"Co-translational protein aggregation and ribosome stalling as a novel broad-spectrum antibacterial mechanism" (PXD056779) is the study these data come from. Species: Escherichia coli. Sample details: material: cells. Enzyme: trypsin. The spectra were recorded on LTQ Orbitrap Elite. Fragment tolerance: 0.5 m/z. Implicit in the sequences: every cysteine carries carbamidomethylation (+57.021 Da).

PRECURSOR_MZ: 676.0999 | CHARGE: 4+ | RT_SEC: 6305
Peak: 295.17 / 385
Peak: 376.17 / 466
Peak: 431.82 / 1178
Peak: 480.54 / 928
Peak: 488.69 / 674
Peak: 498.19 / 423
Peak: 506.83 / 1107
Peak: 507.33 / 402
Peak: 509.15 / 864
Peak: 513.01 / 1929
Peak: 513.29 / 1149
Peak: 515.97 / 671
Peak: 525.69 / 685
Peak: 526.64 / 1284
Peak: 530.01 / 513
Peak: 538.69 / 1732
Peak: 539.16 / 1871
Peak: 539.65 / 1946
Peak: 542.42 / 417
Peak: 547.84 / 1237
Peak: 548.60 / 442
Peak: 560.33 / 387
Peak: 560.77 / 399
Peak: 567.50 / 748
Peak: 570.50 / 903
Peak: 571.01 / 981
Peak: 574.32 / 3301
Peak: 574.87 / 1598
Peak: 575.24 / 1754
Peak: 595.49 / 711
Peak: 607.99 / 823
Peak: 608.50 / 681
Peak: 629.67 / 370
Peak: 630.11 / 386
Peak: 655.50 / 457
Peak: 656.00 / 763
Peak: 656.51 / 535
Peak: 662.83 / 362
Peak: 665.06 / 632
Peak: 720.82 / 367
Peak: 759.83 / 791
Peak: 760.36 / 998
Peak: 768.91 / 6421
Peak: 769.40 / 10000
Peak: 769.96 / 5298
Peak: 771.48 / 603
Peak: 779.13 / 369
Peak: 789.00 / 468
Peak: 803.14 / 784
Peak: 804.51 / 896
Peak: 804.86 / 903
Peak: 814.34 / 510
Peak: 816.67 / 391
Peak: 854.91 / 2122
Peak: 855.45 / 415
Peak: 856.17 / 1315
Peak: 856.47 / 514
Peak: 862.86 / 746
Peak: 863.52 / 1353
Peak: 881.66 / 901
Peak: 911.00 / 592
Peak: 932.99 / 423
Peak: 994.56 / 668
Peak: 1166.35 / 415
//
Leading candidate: M[+15.9949]FQQEVTITAPN[+0.9840]GLHTRPAAQFVK (85%)
Modified residues: oxidation on M1 and deamidation on N12; Elemental formula: C120H189N33O36S; Error: +0.4 ppm; Bond coverage: 6 of 23; Residues the ladder does not order: M1-F2, Q3-I8, P11-N12, G13-R17, P18-K24
Fragment ions: b2 = 295.17, y14(3+) = 513.01, b9(2+) = 547.84, y16(3+) = 570.50, y5-H2O = 574.32, y12(2+) = 662.83, y7 = 760.36, y14(2+) = 769.40, y15(2+) = 804.86, y16(2+) = 854.91